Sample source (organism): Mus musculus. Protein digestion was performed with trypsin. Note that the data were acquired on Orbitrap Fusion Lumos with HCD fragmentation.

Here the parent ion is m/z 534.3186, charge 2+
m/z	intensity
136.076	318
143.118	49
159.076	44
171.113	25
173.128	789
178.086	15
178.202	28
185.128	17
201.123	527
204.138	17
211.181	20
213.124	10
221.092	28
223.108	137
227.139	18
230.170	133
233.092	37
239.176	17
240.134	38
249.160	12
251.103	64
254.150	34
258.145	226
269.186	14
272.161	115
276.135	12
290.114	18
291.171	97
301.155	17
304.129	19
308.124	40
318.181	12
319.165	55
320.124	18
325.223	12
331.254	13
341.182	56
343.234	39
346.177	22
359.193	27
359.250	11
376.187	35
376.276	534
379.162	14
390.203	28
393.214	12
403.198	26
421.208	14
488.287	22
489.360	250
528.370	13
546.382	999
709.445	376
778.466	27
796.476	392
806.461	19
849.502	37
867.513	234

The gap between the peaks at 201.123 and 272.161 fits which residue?
The spacing comes out at 71.038. That corresponds to alanine (A), residue mass 71.037.

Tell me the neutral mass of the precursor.
Mass (neutral) 1066.623 Da, computed as (m/z − 1.00728) × 2.

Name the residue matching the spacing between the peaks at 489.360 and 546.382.
The distance between the peaks is 57.022, which fits the residue mass of glycine (G), 57.021.

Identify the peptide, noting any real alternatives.
SLASYGLK(+229.16) [99%]

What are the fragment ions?
136.076 = immonium Y, 143.118 = internal GL-CO, 159.076 = internal AS, 171.113 = internal GL, 173.128 = a2, 185.128 = internal LA, 201.123 = b2, 221.092 = internal YG, 223.108 = internal SY-CO, 230.170 = cleaved tag, 233.092 = internal SY-H2O, 251.103 = internal SY, 254.150 = b3-H2O, 272.161 = b3, 290.114 = internal SYG-H2O, 308.124 = internal SYG, 341.182 = b4-H2O, 359.193 = b4, 359.250 = y1-NH3, 376.276 = y1, 379.162 = internal ASYG, 421.208 = internal SYGL, 489.360 = y2, 528.370 = y3-H2O, 546.382 = y3, 709.445 = y4, 778.466 = y5-H2O, 796.476 = y5, 849.502 = y6-H2O, 867.513 = y6

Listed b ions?
b2, b3 and b4.

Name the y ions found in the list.
y1, y2, y3, y4, y5 and y6.

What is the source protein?
Protein DDI1 homolog 2 (Ddi2, A2ADY9), residues 60 to 67.

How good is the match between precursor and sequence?
Calculated m/z 534.3186 implies an error of +0.1 ppm.